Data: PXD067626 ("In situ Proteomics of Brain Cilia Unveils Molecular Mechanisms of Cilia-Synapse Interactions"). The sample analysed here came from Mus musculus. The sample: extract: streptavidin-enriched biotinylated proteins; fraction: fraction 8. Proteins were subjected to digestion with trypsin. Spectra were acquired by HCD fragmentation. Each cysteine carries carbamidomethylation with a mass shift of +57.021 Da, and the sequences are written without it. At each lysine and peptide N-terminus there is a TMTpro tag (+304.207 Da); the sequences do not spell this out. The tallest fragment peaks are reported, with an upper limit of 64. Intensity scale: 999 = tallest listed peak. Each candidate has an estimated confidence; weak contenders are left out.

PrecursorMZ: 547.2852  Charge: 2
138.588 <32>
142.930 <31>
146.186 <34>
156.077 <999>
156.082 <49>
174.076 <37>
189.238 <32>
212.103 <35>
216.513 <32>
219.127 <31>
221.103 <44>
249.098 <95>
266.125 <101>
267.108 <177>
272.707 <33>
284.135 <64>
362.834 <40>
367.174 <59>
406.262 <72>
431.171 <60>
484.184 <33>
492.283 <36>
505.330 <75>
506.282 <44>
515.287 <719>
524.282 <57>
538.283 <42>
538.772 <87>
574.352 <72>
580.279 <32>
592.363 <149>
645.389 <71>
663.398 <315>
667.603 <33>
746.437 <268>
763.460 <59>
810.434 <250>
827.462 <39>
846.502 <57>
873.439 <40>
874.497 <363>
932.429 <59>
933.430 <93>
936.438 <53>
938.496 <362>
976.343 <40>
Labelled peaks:
156.077  y1+
266.125  y2-H2O+
267.108  y2-NH3+
284.135  y2+
367.174  y3-CH4SO+
406.262  b1+
431.171  y3+
505.330  b2+
515.287  precursor-CH4SO++
538.283  precursor-H2O++
538.772  precursor-NH3++
574.352  b3-H2O+
592.363  b3+
645.389  b4-H2O+
663.398  b4+
746.437  b5-CH4SO+
810.434  b5+
874.497  b6-CH4SO+
938.496  b6+
Peptide: TVSAM(ox)QH (prob. 0.99)
Modified residues: oxidation on M5; Chemical formula: C39[13C]7H77N11[15N]2O15S; Precursor mass error: +0.0 ppm